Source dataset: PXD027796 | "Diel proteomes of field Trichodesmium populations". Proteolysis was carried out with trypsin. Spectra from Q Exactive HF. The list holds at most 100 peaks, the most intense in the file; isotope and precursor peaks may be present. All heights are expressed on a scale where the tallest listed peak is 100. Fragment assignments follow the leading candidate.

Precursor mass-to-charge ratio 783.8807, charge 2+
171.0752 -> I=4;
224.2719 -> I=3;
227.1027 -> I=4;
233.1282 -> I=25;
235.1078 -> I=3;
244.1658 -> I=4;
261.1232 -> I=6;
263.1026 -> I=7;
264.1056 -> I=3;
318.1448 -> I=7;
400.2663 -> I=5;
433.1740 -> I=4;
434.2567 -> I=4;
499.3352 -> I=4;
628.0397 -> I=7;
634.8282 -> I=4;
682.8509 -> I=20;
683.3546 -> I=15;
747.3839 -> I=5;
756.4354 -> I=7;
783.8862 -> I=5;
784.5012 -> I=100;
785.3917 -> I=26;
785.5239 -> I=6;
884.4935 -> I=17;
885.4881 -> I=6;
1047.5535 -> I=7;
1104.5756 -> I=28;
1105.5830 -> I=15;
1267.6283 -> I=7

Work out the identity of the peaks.
y2 +PK at 244.1658 | y3 +R at 400.2663 | y4 +V at 499.3352 | y6 +QE at 756.4354 | y7 +Q at 884.4935 | y8 +Y at 1047.5535 | y9 +G at 1104.5756 | y11++ +PY at 682.8509 | int(PY-CO) at 233.1282 | int(PY) at 261.1232 | int(PYG) at 318.1448 | int(DPYG) at 433.1740 | y11++ isotope at 683.3546 | y9 isotope at 1105.5830

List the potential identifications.
1. SDPYGYQQEVRPK | 0.99

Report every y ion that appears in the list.
y2, y3, y4, y6, y7, y8, y9 and y11.

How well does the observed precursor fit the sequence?
The calculated m/z equals 783.8810; accordingly, the error equals -0.4 ppm.

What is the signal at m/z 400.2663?
Ion: y3. m/z: 400.2663. Corresponds to the last 3 residues (RPK), charge 1+.